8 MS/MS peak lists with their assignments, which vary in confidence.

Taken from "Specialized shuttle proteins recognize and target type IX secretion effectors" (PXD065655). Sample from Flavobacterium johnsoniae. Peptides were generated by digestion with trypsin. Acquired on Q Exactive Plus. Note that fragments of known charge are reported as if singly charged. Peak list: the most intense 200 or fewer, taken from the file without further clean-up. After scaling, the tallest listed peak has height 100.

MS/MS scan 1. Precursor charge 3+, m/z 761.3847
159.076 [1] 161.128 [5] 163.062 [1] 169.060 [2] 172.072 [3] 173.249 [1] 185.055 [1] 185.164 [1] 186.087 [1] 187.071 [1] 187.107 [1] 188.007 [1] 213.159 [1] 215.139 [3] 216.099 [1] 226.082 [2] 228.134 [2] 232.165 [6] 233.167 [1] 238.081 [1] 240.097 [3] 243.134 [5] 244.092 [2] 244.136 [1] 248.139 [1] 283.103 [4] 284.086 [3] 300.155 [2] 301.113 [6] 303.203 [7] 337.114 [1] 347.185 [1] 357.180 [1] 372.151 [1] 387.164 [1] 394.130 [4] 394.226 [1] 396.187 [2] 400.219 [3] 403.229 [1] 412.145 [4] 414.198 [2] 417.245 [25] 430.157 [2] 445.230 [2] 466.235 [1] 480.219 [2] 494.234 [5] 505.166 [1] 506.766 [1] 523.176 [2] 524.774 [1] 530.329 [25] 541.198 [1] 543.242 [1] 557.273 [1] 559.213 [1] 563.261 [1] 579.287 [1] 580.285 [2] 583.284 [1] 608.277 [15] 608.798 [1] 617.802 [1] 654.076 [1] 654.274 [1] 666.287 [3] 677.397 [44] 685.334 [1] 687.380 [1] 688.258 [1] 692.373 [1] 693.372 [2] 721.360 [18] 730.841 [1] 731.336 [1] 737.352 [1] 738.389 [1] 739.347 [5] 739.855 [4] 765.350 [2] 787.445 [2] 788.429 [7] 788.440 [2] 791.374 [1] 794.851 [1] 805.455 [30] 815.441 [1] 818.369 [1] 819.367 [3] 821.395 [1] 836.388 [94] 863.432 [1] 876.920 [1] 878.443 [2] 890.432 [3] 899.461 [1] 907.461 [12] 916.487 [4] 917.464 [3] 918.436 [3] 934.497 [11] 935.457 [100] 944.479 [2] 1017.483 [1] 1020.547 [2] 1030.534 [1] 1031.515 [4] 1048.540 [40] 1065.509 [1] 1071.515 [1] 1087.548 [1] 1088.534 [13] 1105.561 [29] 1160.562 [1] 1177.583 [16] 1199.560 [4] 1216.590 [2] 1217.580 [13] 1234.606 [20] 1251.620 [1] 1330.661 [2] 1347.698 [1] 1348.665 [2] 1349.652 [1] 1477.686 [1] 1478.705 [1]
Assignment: (cam)-SVKNSSFADIQNSSIKGWEK, long shot; else SVK(cam)NSSFADIQNSSIKGWEK, long shot
The peaks do not settle the modification site.
Annotated peaks (best match): y8 (934.497); y9 (1048.540); y9++ (524.774); b8 (878.443); b11 (1234.606); b11++ (617.802); y8-H2O (916.487); y8-NH3 (917.464); y9-H2O (1030.534); y9-NH3 (1031.515); y10-NH3++ (580.285); y16-NH3++ (890.432); b10-H2O (1088.534); b11-H2O (1216.590); b11-NH3 (1217.580); b11-H2O++ (608.798)

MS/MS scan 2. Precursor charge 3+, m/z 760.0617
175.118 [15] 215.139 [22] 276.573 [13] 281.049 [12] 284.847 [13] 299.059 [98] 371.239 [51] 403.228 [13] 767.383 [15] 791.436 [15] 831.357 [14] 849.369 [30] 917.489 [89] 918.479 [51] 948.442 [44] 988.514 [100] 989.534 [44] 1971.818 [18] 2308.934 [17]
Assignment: EISKESFLDQLAN(deam)GNFIPVR, likely; else EISKESFLDQLANGN(deam)FIPVR, long shot
The peaks do not settle the modification site.
Annotated peaks (best match): y1 (175.118); y3 (371.239); y8 (917.489); y9 (988.514); b14++ (767.383); a2 (215.139)

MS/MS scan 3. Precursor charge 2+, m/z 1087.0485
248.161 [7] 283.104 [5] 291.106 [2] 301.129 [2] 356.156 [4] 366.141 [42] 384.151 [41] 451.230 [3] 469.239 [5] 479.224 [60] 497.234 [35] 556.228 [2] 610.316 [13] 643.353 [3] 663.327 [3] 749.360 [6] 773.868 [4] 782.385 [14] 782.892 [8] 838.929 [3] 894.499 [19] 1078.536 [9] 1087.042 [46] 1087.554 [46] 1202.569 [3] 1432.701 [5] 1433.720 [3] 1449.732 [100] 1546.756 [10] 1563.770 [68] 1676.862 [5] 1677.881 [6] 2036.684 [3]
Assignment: AN(-nh3)GGTLINPNTQDTRFELTK, long shot
Annotated peaks: y2 (248.161); y7 (894.499); y12 (1449.732); y13 (1563.770); y13++ (782.385); y14 (1676.862); y14++ (838.929); b4 (283.104); b5 (384.151); b6 (497.234); b7 (610.316); y12-NH3 (1432.701); y13-NH3 (1546.756); y13-NH3++ (773.868); b5-H2O (366.141); b6-H2O (479.224); a5 (356.156); a6 (469.239); precursor-NH3++ (1078.536); precursor++ (1087.042); y13++ 13C (782.892); precursor++ 13C (1087.554)

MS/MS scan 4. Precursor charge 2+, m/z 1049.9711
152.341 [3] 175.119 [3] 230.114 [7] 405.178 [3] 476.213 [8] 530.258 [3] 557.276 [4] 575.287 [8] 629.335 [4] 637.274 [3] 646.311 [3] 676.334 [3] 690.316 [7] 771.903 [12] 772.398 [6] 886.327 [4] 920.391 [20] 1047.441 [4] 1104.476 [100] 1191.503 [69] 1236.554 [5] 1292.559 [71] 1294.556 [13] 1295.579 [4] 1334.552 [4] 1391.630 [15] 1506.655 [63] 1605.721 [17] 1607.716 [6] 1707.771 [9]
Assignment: AGTYTVDVTSPSPE(cam)NC(cam)TSR, likely
Annotated peaks: y1 (175.119); y5 (637.274); y7 (920.391); y9 (1104.476); y10 (1191.503); y11 (1292.559); y12 (1391.630); y13 (1506.655); y14 (1605.721); b3 (230.114); b5-H2O (476.213); b6-H2O (575.287); b7-H2O (690.316)

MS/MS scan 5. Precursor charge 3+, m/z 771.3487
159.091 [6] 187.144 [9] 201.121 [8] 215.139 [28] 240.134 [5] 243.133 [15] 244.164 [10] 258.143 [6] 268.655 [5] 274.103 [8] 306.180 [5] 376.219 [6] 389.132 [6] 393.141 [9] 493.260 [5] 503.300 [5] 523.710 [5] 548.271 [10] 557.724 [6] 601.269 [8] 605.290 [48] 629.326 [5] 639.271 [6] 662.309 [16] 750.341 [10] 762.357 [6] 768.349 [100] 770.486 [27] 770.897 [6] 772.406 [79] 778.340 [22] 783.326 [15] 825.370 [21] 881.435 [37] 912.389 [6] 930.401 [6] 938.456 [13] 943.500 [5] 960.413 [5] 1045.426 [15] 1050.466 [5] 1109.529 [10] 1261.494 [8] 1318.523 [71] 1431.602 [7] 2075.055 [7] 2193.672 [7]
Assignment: LDHSE(cam)GSFDSADLIYGGDTQK, long shot; else LD(cam)HSEGSFDSADLIYGGDTQK, long shot; else LDH(cam)SEGSFDSADLIYGGDTQK, long shot; else (cam)-LDHSEGSFDSADLIYGGDTQK, long shot
The peaks do not settle the modification site.
Annotated peaks (best match): y3 (376.219); y5 (548.271); y6 (605.290); y7 (768.349); y8 (881.435); y10 (1109.529); b5 (639.271); b7 (783.326); b8 (930.401); b9 (1045.426); b12 (1318.523); b13 (1431.602); y2-NH3 (258.143); y7-H2O (750.341); b8-H2O (912.389); b10-H2O++ (557.724); a2 (201.121); internal SE(cam) (274.103); internal DSAD (389.132); internal YGGD (393.141)

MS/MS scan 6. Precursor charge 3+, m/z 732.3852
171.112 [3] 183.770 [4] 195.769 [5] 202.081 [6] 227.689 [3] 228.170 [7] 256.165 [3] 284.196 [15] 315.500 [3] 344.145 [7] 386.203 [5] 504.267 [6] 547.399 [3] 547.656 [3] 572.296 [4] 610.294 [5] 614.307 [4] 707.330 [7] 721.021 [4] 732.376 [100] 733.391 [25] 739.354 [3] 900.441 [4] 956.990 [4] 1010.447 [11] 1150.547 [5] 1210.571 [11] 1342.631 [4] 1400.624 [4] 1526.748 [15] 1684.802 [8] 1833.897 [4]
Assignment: GLLINSAIADTQANK(cam)HSEGAK, long shot; else GLLINSAIADTQANKH(cam)SEGAK, long shot
The peaks do not settle the modification site.
Annotated peaks (best match): y11++ (614.307); y12 (1342.631); y13++ (707.330); y14 (1526.748); y16 (1684.802); b2 (171.112); b3 (284.196); y4-H2O (386.203); y6-H2O (610.294); y11-NH3 (1210.571); precursor+++ (732.376); internal NS (202.081); internal AIA (256.165)

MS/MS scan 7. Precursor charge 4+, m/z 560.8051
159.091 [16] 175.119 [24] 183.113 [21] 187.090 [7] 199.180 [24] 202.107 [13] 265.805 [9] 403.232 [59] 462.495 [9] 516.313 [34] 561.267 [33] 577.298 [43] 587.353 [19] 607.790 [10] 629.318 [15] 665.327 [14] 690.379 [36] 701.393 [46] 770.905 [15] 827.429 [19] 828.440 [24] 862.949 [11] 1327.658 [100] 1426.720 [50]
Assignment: IN(deam)DKLSQDRANAVLNALVER, likely; else INDKLSQDRAN(deam)AVLNALVER, long shot
The peaks do not settle the modification site.
Annotated peaks (best match): y1 (175.119); y3 (403.232); y4 (516.313); y5 (587.353); y6 (701.393); y15++ (828.440); b12 (1327.658); b13 (1426.720); b15++ (827.429); b16++ (862.949)

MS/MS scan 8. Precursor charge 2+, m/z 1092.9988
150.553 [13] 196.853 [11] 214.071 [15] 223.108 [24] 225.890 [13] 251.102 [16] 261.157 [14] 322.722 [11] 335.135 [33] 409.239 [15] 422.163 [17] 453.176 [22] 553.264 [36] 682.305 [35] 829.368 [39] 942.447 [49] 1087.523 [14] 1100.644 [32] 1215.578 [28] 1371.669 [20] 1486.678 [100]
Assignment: SYNGYLN(deam)GSWVLFEYENK via the M+1 peak, very likely
Chemical formula: C102H138N22O32
Monoisotopic mass: 2182.9848 Da
Explained intensity: 69%
Bonds covered: 9 of 17
Annotated peaks: y2 (261.157); y4 (553.264); y5 (682.305); y6 (829.368); y7 (942.447); y11 (1371.669); y12 (1486.678); b2 (251.102); b4 (422.163); a2 (223.108); internal YNG (335.135)